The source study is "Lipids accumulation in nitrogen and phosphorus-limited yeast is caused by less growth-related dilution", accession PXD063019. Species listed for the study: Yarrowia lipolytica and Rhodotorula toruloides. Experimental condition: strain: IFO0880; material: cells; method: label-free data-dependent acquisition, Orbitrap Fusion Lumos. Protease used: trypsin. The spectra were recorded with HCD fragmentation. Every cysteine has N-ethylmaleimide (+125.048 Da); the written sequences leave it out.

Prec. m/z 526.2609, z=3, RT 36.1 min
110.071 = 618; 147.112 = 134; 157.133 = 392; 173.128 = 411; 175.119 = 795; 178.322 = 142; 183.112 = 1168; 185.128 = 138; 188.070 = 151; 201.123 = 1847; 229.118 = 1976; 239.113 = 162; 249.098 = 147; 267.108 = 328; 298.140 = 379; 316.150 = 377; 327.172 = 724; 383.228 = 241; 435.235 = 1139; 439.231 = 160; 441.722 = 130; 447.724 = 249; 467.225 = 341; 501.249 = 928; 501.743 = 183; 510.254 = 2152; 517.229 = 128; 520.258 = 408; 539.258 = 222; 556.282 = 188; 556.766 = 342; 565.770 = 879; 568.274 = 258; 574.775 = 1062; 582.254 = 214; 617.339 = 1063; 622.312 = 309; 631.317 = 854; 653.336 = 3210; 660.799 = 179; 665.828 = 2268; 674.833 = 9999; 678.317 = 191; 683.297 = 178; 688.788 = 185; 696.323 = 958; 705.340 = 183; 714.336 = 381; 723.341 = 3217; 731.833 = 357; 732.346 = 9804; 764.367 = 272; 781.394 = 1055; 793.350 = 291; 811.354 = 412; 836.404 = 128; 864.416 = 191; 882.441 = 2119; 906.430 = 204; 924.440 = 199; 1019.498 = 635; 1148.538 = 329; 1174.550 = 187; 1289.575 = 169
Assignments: [(110.071, "immonium H"), (175.119, "y_1"), (201.123, "a_2"), (229.118, "b_2"), (239.113, "int. HT"), (249.098, "int. EH-H2O"), (267.108, "int. EH"), (298.140, "b_3-H2O"), (316.150, "b_3"), (327.172, "y_5²⁺"), (441.722, "y_7²⁺"), (467.225, "int. SLEH"), (501.249, "y_8-H2O²⁺"), (501.743, "y_8-NH3²⁺"), (510.254, "y_8²⁺"), (520.258, "precursor-H2O³⁺"), (539.258, "y_4-NH3"), (556.282, "y_4"), (565.770, "y_9-H2O²⁺"), (574.775, "y_9²⁺"), (622.312, "y_10-H2O²⁺"), (631.317, "y_10²⁺"), (653.336, "y_5"), (665.828, "y_11-H2O²⁺"), (674.833, "y_11²⁺"), (723.341, "y_12-H2O²⁺"), (732.346, "y_12²⁺"), (764.367, "y_6-NH3"), (781.394, "y_6"), (882.441, "y_7"), (906.430, "b_8-H2O"), (924.440, "b_8"), (1019.498, "y_8"), (1148.538, "y_9"), (1174.550, "b_10")]
Putative peptide: LDSLEHTQPH[Oxidation]LDR
Conf.: 0.85
Could also be: none of these 0.15
Modified residues: oxidation on H10; Calculated mass: 1575.7641 Da; Precursor error: -2.1 ppm; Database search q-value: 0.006; Stretches of unproven order: L11-D12